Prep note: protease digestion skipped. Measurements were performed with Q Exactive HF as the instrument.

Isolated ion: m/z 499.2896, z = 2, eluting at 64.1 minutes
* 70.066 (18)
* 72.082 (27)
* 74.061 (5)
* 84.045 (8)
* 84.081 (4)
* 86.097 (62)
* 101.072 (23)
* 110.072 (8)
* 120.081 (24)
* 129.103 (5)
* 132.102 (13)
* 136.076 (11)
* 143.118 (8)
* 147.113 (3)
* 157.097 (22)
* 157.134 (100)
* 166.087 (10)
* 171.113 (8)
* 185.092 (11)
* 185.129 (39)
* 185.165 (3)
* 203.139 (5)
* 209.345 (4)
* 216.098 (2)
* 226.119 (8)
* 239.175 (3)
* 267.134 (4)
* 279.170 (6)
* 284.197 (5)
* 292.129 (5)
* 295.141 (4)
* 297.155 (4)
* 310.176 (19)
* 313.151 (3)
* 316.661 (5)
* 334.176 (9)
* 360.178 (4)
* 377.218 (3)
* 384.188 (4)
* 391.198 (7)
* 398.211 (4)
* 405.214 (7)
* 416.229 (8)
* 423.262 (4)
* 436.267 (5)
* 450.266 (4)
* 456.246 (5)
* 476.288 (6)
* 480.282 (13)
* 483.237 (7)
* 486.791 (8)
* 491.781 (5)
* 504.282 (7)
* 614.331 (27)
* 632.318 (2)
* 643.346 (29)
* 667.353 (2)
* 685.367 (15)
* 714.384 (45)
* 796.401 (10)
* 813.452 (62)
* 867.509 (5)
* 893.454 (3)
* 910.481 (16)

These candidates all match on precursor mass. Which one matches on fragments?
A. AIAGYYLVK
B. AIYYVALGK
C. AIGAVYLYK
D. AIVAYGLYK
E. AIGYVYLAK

Select D (AIVAYGLYK).

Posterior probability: 0.99
Fragment matches: immonium V 72.082 | immonium K-NH3 84.081 | immonium L/I 86.097 | y1-H2O 129.103 | immonium Y 136.076 | VA-CO internal 143.118 | y1 147.113 | a2 157.134 | VA internal 171.113 | b2 185.129 | b3 284.197 | AYG internal 292.129 | y2 310.176 | VAY internal 334.176 | VAYG internal 391.198 | AYGL internal 405.214 | y3 423.262 | y4 480.282 | y5 643.346 | y6 714.384 | y7 813.452
Likely interfering peptide: SPQAPTHFL (2+, m/z 499.26): y1 132.102 | b2 185.092 | y2 279.170 | b3 313.151 | b4 384.188 | y3 416.229 | y5 614.331 | y6 685.367 | y8 910.481